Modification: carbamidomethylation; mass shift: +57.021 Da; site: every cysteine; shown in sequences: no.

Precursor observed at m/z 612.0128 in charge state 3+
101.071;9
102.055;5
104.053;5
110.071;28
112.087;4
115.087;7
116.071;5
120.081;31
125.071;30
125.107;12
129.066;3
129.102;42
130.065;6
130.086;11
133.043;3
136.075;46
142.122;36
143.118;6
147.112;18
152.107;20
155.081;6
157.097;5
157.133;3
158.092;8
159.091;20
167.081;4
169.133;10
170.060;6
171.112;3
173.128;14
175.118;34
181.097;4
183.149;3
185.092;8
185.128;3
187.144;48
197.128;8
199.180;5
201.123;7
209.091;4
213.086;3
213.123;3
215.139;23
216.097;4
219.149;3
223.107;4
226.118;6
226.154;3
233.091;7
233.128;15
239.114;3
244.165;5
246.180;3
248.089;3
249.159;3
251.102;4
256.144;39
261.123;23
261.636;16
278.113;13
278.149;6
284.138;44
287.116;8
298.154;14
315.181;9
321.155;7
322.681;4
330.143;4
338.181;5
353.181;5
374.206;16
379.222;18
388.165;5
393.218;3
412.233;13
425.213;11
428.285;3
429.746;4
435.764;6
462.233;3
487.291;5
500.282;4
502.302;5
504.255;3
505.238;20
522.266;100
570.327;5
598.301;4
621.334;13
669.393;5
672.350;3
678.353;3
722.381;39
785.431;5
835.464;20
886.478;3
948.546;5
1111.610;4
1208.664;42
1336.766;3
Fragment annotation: imm(R-NH3) at 112.087; imm(Y) at 136.075; internal PS-CO at 157.097; y1-NH3 at 158.092; imm(W) at 159.091; internal PS-H2O at 167.081; internal TV-CO at 173.128; y1 at 175.118; internal PS at 185.092; a2 at 187.144; b2-H2O at 197.128; internal TV at 201.123; b2 at 215.139; internal SY-CO at 223.107; internal KP at 226.154; internal SY-H2O at 233.091; internal PY-CO at 233.128; internal SY at 251.102; internal PW-CO at 256.144; internal PY at 261.123; y4++ at 261.636; internal PW at 284.138; internal WK at 315.181; y2-NH3 at 321.155; y2 at 338.181; y6-NH3++ at 353.181; internal PYI at 374.206; internal PWK at 412.233; y3 at 425.213; internal PYIL at 487.291; b8++ at 500.282; internal KPYI at 502.302; y4-H2O at 504.255; y4-NH3 at 505.238; y4 at 522.266; y5 at 621.334; internal PWKPY at 672.350; y6 at 722.381; internal PWKPYI at 785.431; y7 at 835.464; b7 at 886.478; y8 at 948.546; y9 at 1111.610; y10 at 1208.664; y11 at 1336.766
Proposed peptides:
1. LTPWKPYILTVPSYR, almost certain
Modified residues: none | Precursor mass error: -1.3 ppm | Explained intensity: 61% | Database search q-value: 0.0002 | Observed mass: 1833.017 Da | Order not shown by the fragments: L1-T2, P3-W4

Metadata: The biological material was derived from Rattus norvegicus. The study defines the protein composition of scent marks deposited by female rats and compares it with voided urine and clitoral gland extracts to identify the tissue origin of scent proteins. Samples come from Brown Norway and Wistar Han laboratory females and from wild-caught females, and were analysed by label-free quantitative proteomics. Sample details: method: nanoLC-MS/MS, data-dependent acquisition, label-free. Digestion of the proteins employed trypsin.